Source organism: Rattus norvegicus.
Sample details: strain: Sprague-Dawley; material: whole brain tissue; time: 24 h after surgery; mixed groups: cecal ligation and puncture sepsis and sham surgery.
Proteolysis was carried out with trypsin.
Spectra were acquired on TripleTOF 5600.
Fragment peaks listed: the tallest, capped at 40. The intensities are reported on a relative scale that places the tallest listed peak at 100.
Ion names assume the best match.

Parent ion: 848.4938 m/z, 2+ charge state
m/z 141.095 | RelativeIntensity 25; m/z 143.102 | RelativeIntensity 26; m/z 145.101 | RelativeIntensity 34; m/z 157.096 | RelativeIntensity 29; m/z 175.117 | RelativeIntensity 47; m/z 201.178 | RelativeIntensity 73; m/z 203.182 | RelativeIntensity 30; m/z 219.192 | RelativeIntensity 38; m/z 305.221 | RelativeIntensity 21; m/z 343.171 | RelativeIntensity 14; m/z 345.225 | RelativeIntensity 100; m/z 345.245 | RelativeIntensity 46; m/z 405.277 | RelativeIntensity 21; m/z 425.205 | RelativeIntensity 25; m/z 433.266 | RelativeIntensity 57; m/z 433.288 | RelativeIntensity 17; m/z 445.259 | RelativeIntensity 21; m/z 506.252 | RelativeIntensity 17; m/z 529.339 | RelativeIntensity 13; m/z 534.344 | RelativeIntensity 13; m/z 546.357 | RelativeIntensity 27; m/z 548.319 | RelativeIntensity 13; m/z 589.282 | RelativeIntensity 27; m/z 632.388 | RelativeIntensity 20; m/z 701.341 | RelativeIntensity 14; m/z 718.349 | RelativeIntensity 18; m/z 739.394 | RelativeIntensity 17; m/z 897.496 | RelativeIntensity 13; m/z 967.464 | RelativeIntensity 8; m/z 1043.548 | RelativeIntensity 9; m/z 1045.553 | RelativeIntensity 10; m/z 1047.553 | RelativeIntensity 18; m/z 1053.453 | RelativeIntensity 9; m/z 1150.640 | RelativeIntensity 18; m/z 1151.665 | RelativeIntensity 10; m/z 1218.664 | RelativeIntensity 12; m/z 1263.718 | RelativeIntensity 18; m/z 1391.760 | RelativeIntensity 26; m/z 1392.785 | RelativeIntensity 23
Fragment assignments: 175.117 y1+; 345.225 y3+; 405.277 a1+; 433.266 b1+; 546.357 b2+; 718.349 y6+; 1150.640 y7+; 1263.718 y8+; 1391.760 b7-NH3+
Match: (itraq8)-QLK(itraq8)EEDGLR
Confidence: very high
Calculated monoisotopic mass: 1694.9777 Da
Precursor error: -2.7 ppm
Explained intensity: 34%
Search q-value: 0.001
Protein's organism: Rattus norvegicus
Order taken from the database: E4-D6, G7-L8